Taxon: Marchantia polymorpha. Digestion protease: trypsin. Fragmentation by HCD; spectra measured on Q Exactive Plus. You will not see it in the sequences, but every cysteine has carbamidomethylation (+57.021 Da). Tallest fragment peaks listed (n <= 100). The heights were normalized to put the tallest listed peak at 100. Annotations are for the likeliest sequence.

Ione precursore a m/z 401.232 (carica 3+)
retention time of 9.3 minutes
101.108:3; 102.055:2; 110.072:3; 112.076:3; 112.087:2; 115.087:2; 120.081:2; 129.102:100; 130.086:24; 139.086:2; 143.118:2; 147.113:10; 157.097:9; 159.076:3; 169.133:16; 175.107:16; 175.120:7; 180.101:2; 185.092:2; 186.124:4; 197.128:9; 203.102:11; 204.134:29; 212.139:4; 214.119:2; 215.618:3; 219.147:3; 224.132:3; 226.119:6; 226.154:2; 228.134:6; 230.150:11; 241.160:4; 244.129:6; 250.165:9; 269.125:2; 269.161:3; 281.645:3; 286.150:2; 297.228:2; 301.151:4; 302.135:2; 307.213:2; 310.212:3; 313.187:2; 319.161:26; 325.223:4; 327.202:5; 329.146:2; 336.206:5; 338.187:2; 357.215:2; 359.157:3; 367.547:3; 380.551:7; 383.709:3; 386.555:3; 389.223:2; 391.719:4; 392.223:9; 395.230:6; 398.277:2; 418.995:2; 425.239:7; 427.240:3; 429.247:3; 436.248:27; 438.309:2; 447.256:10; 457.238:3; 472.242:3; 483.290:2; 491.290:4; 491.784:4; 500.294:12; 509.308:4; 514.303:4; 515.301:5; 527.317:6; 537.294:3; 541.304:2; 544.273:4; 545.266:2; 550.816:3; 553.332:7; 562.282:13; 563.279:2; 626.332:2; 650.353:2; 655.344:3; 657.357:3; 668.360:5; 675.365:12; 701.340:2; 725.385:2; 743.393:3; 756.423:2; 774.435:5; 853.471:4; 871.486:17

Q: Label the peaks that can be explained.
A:
101.108 → imm K
129.102 → y1-H2O
130.086 → y1-NH3
147.113 → y1
157.097 → b3-H2O²⁺
169.133 → PV-CO internal
175.107 → a2
185.092 → b2-H2O
186.124 → y2-H2O
197.128 → PV internal
203.102 → b2
204.134 → y2
212.139 → TK-H2O internal
215.618 → y4-NH3²⁺
224.132 → y4²⁺
226.154 → KP internal
230.150 → TK internal
244.129 → DK internal
281.645 → y5²⁺
301.151 → y3-H2O
302.135 → y3-NH3
310.212 → PVL internal
313.187 → b3-H2O
319.161 → y3
325.223 → KPV internal
327.202 → TKP internal
338.187 → y6²⁺
357.215 → LDK internal
359.157 → DKN(+0.98) internal
367.547 → y10³⁺
395.230 → precursor-H2O³⁺
425.239 → PVLD internal
427.240 → y8-H2O²⁺
429.247 → y4-H2O
436.248 → y8²⁺
438.309 → KPVL internal
447.256 → y4
472.242 → LDKN(+0.98) internal
491.290 → y9-H2O²⁺
491.784 → y9-NH3²⁺
500.294 → y9²⁺
509.308 → b5-H2O
527.317 → b5
544.273 → y5-H2O
550.816 → y10²⁺
553.332 → PVLDK internal
562.282 → y5
657.357 → y6-H2O
668.360 → PVLDKN(+0.98) internal
675.365 → y6
756.423 → y7-H2O
774.435 → y7
853.471 → y8-H2O
871.486 → y8

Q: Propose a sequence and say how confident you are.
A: TTKPVLDKN(+0.98)GK
Confidence: 99%
Alternative assignments: nothing close